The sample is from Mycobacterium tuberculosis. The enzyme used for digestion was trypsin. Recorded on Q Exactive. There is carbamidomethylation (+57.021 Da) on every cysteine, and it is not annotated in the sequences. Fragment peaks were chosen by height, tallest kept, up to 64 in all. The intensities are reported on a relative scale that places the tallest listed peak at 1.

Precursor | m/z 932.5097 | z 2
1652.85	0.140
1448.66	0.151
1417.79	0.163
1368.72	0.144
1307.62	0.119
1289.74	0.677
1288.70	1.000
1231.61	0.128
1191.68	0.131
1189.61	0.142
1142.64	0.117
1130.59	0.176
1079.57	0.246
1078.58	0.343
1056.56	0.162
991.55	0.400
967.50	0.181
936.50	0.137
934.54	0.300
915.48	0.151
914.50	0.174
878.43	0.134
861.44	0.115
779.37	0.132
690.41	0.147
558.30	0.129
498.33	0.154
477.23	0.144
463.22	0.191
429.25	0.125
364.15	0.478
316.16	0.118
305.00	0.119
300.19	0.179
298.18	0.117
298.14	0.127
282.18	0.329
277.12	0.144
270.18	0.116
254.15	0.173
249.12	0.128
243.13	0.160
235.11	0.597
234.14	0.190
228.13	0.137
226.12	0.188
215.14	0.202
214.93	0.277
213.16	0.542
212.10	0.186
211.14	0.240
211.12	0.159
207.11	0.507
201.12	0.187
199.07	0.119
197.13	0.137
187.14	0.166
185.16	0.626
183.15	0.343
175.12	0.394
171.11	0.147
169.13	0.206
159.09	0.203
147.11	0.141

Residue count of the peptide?
A total of 17 residues.

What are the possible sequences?
* IVSFEPLSGPFTILESK, 99%

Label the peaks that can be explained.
{"147.11": "y1", "185.16": "a2", "213.16": "b2", "234.14": "y2", "282.18": "b3-H2O", "298.18": "int(PLS)", "300.19": "b3", "364.15": "int(SFE)", "429.25": "b4-H2O", "463.22": "int(VSFE)", "558.30": "b5-H2O", "690.41": "y6", "934.54": "y8", "991.55": "y9", "1078.58": "y10", "1191.68": "y11", "1288.70": "y12"}

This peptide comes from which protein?
FkbM family methyltransferase (ERS007720_03513, A0A655IC56), residues 66 to 82.